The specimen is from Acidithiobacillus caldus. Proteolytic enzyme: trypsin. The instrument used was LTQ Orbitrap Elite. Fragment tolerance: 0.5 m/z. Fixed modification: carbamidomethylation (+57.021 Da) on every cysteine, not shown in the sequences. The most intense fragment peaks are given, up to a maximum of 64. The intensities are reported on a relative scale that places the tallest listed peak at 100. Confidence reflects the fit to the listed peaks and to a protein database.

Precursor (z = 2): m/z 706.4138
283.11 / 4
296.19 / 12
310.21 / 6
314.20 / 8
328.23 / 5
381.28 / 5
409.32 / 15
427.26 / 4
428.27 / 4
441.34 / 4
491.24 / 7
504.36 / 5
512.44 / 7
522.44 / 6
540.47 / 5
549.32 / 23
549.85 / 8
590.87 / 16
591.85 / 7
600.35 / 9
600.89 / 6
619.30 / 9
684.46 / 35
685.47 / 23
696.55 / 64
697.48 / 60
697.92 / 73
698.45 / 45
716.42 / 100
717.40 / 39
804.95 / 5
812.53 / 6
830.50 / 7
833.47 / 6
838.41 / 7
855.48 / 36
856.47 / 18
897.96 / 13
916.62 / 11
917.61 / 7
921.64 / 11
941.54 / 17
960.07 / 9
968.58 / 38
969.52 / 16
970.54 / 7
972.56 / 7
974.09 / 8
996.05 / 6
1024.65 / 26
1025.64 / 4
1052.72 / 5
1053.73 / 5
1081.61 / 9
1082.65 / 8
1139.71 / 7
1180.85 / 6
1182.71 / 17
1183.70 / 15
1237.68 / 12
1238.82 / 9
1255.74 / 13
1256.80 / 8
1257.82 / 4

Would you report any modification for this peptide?
Negative.

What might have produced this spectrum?
VLTLLRPQMQGR
How sure: very strong

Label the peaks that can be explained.
y6 at 716.42, b6 at 696.55, y6 isotope at 717.40, y8-NH3 at 968.58, y7-NH3 at 855.48, a9 at 1024.65, y7-NH3 isotope at 856.47, y10-NH3 at 1182.71, y8-NH3 isotope at 969.52, b10++ at 590.87, b4-H2O at 409.32, y10-NH3 isotope at 1183.70, b3-H2O at 296.19, b11 at 1237.68, b8 at 921.64, y9-NH3 at 1081.61, y10++ at 600.35, b11 isotope at 1238.82, y5 at 619.30, y9-NH3 isotope at 1082.65, b3 at 314.20, y9++ at 549.85, a5 at 512.44, y4 at 491.24, b5-H2O at 522.44, b10 at 1180.85, b9 at 1052.72, b5 at 540.47, b4 at 427.26